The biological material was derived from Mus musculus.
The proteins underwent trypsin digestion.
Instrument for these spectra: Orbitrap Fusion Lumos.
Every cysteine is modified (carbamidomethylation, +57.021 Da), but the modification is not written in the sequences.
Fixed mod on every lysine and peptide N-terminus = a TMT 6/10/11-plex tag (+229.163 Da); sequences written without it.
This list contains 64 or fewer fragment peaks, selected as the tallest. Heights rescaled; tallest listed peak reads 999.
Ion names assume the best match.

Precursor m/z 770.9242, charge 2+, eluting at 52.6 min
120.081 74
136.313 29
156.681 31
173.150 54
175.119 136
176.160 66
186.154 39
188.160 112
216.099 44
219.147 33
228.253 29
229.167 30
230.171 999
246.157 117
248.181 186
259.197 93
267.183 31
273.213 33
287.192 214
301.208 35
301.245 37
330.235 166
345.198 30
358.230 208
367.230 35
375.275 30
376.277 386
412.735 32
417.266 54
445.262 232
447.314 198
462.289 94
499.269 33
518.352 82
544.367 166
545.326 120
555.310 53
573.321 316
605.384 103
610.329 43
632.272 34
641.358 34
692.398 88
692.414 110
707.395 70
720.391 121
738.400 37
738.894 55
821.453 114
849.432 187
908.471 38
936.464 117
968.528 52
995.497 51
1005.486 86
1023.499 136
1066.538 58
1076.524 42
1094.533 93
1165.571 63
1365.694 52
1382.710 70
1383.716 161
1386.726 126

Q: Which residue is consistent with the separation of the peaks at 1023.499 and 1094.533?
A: Taking the difference yields 71.034, in agreement with alanine (A), residue mass 71.037.

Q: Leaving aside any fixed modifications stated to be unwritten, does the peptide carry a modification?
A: Negative.

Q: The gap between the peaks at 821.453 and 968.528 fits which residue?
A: The step is 147.075; phenylalanine (F) has residue mass 147.068 and matches it.

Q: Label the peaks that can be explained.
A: y1 +K 376.277, y2 +A 447.314, y3 +A 518.352, y4 +S 605.384, y5 +S 692.414, y6 +E 821.453, y7 +F 968.528, b1 +G 287.192, b2 +A 358.230, b3 +S 445.262, b4 +Q 573.321, b5 +F 720.391, b6 +E 849.432, b7 +S 936.464, b8 +S 1023.499, b9 +A 1094.533, b10 +A 1165.571, b4-H2O 555.310, b8-H2O 1005.486, b9-H2O 1076.524, a1 259.197, a2 330.235, a3 417.266, a4 545.326, a5 692.398, a7 908.471, a8 995.497, a9 1066.538, int. SQ 216.099, immonium F 120.081, cleaved tag 230.171

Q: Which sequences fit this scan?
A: {"GASQFESSAAK": "almost certain, 99%"}

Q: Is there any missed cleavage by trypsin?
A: None present.

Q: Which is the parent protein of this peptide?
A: Vesicle-associated membrane protein 1 (Vamp1, Q62442), residues 75 to 85.

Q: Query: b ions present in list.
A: b1, b2, b3, b4, b5, b6, b7, b8, b9 and b10.

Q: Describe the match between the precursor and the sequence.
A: Theory gives m/z 770.9222; the error is then +2.6 ppm.